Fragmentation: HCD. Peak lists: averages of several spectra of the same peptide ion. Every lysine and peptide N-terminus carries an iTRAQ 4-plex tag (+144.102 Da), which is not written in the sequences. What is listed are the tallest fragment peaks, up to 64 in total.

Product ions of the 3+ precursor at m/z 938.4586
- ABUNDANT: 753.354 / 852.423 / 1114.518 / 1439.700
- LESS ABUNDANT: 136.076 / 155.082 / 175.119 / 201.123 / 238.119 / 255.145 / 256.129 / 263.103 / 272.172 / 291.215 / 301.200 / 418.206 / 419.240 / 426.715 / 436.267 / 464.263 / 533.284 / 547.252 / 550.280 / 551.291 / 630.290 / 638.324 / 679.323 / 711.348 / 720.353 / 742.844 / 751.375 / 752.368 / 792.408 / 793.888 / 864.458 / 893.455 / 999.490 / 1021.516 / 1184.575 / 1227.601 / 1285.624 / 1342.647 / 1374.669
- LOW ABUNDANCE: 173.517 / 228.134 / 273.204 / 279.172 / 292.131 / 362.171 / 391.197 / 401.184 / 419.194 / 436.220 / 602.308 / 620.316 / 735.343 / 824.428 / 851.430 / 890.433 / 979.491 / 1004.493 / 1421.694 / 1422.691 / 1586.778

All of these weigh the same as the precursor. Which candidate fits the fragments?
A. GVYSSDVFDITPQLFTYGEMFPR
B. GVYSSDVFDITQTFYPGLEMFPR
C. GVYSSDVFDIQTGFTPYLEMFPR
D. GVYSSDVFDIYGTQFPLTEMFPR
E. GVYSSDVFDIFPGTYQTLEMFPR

It is E, GVYSSDVFDIFPGTYQTLEMFPR. Matching the b and y ions to the spectrum gives 16 for A, 17 for B, 17 for C, 17 for D and 25 for E.

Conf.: firm, 99%
Ion assignments:
175.119 y1
272.172 y2
419.240 y3
550.280 y4
679.323 y5
792.408 y6
893.455 y7
1021.516 y8
1184.575 y9
1285.624 y10
1342.647 y11
1439.700 y12
720.353 y12²⁺
1586.778 y13
793.888 y13²⁺
301.200 b2
464.263 b3
551.291 b4
638.324 b5
753.354 b6
852.423 b7
999.490 b8
1114.518 b9
1227.601 b10
1374.669 b11
255.145 y2-NH3
1004.493 y8-NH3
1421.694 y12-H2O
711.348 y12-H2O²⁺
533.284 b4-H2O
620.316 b5-H2O
735.343 b6-H2O
273.204 a2
436.267 a3
824.428 a7
155.082 int(PG)
238.119 int(PGT-H2O)
256.129 int(PGT)
263.103 int(FD)
292.131 int(YQ)
362.171 int(DVF)
419.194 int(PGTY)
547.252 int(PGTYQ)
136.076 Y immonium
1422.691 y12-H2O iso1